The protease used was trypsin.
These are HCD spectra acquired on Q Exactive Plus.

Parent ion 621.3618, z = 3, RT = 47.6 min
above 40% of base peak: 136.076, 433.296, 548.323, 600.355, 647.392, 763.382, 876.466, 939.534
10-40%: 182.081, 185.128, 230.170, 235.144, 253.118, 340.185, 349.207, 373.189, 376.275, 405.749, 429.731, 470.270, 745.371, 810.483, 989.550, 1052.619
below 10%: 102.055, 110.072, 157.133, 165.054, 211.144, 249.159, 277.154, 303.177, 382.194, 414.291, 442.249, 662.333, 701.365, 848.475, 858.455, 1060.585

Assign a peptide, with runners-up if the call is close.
{"(+229.16)-LAGEPLEIYVN(+0.98)GK(+229.16)": "99%"}

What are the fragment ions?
{"E immonium": 102.055, "Y immonium": 136.076, "int. PL": 211.144, "whole tag": 230.170, "int. IY-28": 249.159, "int. IY": 277.154, "int. EPL": 340.185, "y1": 376.275, "b2": 414.291, "y2": 433.296, "y3": 548.323, "b4": 600.355, "y4": 647.392, "b6": 810.483, "b7": 939.534, "b8": 1052.619}

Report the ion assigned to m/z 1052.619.
The ion b8 gives the peak at m/z 1052.619; it corresponds to the first 8 residues (LAGEPLEI), charge 1+.

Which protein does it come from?
Flagellar motor switch protein FliN (fliN, A0A6P1ZJV5), residues 152 to 164.

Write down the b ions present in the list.
b2, b4, b6, b7 and b8.

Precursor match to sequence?
The m/z calculates to 621.3607, so the error is +1.8 ppm.